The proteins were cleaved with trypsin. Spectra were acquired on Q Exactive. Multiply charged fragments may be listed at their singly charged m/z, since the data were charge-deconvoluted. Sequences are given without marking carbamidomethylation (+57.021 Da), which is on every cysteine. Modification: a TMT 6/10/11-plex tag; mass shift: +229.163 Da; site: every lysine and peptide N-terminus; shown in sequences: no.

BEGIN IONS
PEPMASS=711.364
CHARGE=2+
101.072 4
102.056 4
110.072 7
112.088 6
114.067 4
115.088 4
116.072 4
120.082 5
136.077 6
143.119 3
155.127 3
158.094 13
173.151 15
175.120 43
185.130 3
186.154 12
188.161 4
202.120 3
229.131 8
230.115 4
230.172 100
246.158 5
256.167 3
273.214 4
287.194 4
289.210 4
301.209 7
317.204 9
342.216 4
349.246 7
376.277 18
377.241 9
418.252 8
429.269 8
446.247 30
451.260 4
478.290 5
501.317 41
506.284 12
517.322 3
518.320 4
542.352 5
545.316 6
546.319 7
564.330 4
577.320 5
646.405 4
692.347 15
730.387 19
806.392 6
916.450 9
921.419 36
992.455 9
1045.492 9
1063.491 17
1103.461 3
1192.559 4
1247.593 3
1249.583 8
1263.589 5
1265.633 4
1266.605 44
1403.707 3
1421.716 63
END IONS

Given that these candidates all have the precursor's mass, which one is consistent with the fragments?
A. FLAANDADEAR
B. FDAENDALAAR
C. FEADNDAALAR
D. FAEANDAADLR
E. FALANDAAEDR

C, FEADNDAALAR. Ion matches (b and y): 5 for A, 11 for B, 14 for C, 5 for D and 4 for E.

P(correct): 99%
Assignments: y1 (175.120), y2 (246.158), y5 (501.317), y7 (730.387), y9 (916.450), y10 (1045.492), b1 (377.241), b2 (506.284), b3 (577.320), b4 (692.347), b5 (806.392), b6 (921.419), b7 (992.455), b8 (1063.491), y1-17 (158.094), y2-17 (229.131), y3-17 (342.216), a1 (349.246), a2 (478.290), int(AAL) (256.167), imm(E) (102.056), imm(R-17) (112.088), imm(F) (120.082), whole tag (230.172)